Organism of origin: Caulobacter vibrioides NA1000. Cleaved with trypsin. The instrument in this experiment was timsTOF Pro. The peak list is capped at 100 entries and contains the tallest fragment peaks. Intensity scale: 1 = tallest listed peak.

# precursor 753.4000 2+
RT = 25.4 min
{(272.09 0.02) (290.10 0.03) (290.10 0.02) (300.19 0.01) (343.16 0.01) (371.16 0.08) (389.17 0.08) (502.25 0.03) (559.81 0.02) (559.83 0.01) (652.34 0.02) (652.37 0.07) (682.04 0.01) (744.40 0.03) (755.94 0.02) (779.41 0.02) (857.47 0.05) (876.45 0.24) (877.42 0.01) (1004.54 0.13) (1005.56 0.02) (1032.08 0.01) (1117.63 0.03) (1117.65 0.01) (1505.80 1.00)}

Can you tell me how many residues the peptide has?
Peptide length = 13 residues.

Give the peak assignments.
779.41: y6, 876.45: y7, 1004.54: y8, 1117.63: y9, 652.37: y11^2+, 290.10: b3, 389.17: b4, 502.25: b5, 272.09: b3-18, 371.16: b4-18, 744.40: p-18^2+, 1505.80: p

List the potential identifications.
SDSVIKPQYAIER (confidence 0.99)

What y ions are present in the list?
y6, y7, y8, y9 and y11.

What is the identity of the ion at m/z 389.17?
The peak at m/z 389.17 comes from b4, that is, the first 4 residues (SDSV), charge 1+.

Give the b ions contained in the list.
b3, b4 and b5.